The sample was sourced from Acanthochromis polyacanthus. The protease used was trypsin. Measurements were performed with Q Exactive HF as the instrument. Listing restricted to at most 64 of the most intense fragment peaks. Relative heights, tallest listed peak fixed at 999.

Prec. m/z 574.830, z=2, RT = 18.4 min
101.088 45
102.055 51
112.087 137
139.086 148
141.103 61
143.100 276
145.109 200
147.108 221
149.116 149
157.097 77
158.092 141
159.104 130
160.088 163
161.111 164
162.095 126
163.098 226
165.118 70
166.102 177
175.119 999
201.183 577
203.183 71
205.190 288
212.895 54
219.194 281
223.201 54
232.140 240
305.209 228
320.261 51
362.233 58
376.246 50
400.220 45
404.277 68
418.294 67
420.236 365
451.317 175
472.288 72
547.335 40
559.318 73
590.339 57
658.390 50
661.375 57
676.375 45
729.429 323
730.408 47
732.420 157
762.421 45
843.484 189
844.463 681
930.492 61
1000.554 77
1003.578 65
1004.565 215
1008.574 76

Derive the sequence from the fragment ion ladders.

Precursor m/z 574.830 at 2+ works out to 1147.645 Da neutral mass.

y series, read from the C-terminus, starting from water plus a proton (19.018):
y1 175.119: +156.101 = R
y ion 559.318: +384.199 = an open gap
y ion 658.390: +99.072 = V
y ion 729.429: +71.039 = A
What is left from the last y ion to MH+: 419.22 = D with the terminal +304.21

From the N-terminus, the b series, with one proton (1.007) as its origin:
b1 420.236: +419.229 = D with the terminal +304.21
b3 590.339: +170.103 = possibly A + V, or G + L/I (order not shown)
b4 661.375: +71.036 = A
b5 732.420: +71.045 = A
MH+ - H2O - last b ion: 398.22 = an open gap

From b 732.420, y 175.119 and the neutral mass: 242.12 = possibly E + L/I, or N + Q (order not shown)

These steps get as far as [iTRAQ8plex]-DAVAA<gap 242.12>R, leaving the gaps open.

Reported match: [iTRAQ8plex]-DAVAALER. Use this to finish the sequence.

Gap 242.12 -> LE (242.127)
Peptide mass: 1147.650 Da (calculated).

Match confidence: 0.99
Fragment matches: immonium E 102.055 | immonium R-NH3 112.087 | y1-NH3 158.092 | y1 175.119 | y3-NH3 400.220 | b1 420.236 | y5 559.318 | b3 590.339 | y6 658.390 | b4 661.375 | y7 729.429 | b5 732.420